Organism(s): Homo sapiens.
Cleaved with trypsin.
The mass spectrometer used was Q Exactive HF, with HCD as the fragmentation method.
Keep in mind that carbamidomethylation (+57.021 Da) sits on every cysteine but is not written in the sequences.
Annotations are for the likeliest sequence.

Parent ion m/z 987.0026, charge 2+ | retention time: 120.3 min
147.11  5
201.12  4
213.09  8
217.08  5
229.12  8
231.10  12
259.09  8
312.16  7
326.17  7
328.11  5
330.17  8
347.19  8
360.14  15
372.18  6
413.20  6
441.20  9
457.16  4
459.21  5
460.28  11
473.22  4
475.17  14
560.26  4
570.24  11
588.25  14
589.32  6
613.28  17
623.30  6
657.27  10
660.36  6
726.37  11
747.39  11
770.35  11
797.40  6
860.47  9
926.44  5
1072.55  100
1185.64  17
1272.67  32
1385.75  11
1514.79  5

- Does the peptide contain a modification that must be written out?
  No reportable modification.

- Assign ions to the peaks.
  [(147.11, "y1"), (201.12, "a2"), (213.09, "internal-PD"), (217.08, "internal-DT"), (229.12, "b2"), (231.10, "internal-TE"), (259.09, "internal-EE"), (312.16, "b3-H2O"), (326.17, "internal-LPD"), (330.17, "b3"), (347.19, "y3"), (360.14, "internal-TEE"), (372.18, "internal-EEL"), (413.20, "internal-SLPD"), (441.20, "b4-H2O"), (459.21, "b4"), (460.28, "y4"), (473.22, "internal-TEEL"), (475.17, "internal-DTEE"), (560.26, "a5"), (570.24, "b5-H2O"), (588.25, "b5"), (589.32, "y5"), (613.28, "internal-PDISAE"), (660.36, "y6"), (747.39, "y7"), (770.35, "b7-H2O"), (860.47, "y8"), (1072.55, "y10"), (1185.64, "y11"), (1272.67, "y12"), (1385.75, "y13"), (1514.79, "y14")]

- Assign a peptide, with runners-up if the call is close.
  LDTEELSLPDISAEIAEK, probability 99%

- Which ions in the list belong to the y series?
  y1, y3, y4, y5, y6, y7, y8, y10, y11, y12, y13 and y14.

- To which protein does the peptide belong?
  Choline kinase alpha (CHKA, P35790), residues 214 to 231.